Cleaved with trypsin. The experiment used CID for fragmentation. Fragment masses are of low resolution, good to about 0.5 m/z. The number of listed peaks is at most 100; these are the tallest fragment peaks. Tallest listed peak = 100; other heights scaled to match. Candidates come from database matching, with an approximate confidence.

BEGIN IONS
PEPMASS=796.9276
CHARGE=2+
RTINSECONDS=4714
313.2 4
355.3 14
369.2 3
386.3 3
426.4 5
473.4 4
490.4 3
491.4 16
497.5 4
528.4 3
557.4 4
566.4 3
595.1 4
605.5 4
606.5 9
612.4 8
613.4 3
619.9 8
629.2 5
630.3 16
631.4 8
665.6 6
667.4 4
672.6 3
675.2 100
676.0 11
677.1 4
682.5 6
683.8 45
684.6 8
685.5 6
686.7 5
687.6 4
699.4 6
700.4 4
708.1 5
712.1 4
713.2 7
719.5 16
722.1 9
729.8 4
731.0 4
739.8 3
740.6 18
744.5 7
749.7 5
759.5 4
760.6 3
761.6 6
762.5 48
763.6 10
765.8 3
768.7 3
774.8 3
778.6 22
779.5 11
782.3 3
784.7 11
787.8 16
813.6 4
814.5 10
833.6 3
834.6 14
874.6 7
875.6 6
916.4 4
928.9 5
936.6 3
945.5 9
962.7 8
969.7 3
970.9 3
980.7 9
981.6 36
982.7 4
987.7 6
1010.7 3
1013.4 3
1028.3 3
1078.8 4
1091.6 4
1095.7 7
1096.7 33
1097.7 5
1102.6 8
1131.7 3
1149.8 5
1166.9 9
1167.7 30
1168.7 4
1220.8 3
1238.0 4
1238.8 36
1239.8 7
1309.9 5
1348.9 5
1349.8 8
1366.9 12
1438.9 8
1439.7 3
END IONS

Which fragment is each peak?
y3 or b3 (355.3) | b4 (426.4) | y4-H2O (473.4) | y4 (491.4) | b5 (497.5) | y5 (606.5) | b6 (612.4) | b6 isotope (613.4) | y12-H2O^2+ (675.2) | y12^2+ (683.8) | y6 (719.5) | y13^2+ (740.6) | b7 (759.5) | precursor-H2O^2+ (787.8) | y7 (834.6) | b8 (874.6) | b9-H2O (969.7) | y8 (981.6) | y8 isotope (982.7) | b9 (987.7) | y9 (1096.7) | y9 isotope (1097.7) | b10 (1102.6) | y10-H2O (1149.8) | y10 (1167.7) | y10 isotope (1168.7) | y11 (1238.8) | y11 isotope (1239.8) | b12 (1309.9) | y12-H2O (1348.9) | y12-NH3 (1349.8) | y12 (1366.9) | b13 (1438.9) | b13 isotope (1439.7)

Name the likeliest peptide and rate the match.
{"LIQAADFDIDK(+8)AEK(+8)": "confident"}

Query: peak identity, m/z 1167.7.
Peak m/z 1167.7 -> y10: the last 10 residues (ADFDIDKAEK), charge 1+.

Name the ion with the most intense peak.
That peak, m/z 675.2, is y12-H2O^2+: the last 12 residues (QAADFDIDKAEK), charge 2+ after loss of water.

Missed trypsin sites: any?
Missed cleavages: none.